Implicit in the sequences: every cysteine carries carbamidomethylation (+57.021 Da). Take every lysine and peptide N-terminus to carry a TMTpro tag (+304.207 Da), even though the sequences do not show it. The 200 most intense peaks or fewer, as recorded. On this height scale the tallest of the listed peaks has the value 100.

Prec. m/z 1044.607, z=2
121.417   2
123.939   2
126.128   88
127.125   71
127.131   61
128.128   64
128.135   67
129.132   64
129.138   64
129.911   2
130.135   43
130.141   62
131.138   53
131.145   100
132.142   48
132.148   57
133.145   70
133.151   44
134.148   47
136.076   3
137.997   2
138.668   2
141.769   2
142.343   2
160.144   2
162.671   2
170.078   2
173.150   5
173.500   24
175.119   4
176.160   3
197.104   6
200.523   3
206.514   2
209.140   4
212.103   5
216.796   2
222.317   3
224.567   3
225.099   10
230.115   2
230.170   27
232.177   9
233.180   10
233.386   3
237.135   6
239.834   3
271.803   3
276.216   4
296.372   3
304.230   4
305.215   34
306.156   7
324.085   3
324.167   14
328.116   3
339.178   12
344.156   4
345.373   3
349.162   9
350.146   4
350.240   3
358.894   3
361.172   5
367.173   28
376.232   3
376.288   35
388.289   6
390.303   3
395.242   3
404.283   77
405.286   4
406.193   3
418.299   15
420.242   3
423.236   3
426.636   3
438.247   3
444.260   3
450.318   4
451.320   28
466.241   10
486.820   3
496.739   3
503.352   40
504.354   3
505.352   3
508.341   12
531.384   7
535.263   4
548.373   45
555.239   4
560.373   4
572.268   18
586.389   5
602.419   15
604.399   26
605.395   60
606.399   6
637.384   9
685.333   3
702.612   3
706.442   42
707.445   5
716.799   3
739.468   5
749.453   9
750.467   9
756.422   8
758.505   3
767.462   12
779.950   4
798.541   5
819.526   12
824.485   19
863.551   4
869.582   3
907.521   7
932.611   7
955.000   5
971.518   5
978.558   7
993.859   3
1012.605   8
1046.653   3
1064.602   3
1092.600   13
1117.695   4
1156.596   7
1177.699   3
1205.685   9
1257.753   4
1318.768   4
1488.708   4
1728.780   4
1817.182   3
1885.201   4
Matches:
1. VVTYGM(+15.99)ANLLTGPK	0.99
Explained intensity: 76%
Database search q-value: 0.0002
Species: Rattus norvegicus
Ions assigned: 126.128 -> reporter | 127.125 -> reporter | 127.131 -> reporter | 128.128 -> reporter | 128.135 -> reporter | 129.132 -> reporter | 129.138 -> reporter | 130.135 -> reporter | 130.141 -> reporter | 131.138 -> reporter | 131.145 -> reporter | 132.142 -> reporter | 132.148 -> reporter | 133.145 -> reporter | 133.151 -> reporter | 134.148 -> reporter | 136.076 -> imm. Y | 305.215 -> whole tag | 376.288 -> a1 | 404.283 -> b1 | 405.286 -> b1 M+1 | 451.320 -> y1 | 503.352 -> b2 | 504.354 -> b2 M+1 | 548.373 -> y2 | 586.389 -> b3-H2O | 604.399 -> b3 | 605.395 -> y3 | 606.399 -> y3 M+1 | 706.442 -> y4 | 707.445 -> y4 M+1 | 739.468 -> a4 | 749.453 -> b4-H2O | 767.462 -> b4 | 819.526 -> y5 | 824.485 -> b5 | 907.521 -> b6-CH4SO | 932.611 -> y6 | 971.518 -> b6 | 978.558 -> b7-CH4SO | 1012.605 -> p-CH4SO 2+ | 1046.653 -> y7 | 1092.600 -> b8-CH4SO | 1117.695 -> y8 | 1156.596 -> b8 | 1205.685 -> b9-CH4SO | 1257.753 -> y10-CH4SO | 1318.768 -> b10-CH4SO

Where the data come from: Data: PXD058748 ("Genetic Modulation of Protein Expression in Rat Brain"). Organism: Rattus norvegicus. enzyme=trypsin. The spectra come from Orbitrap Fusion, and fragmentation was by HCD.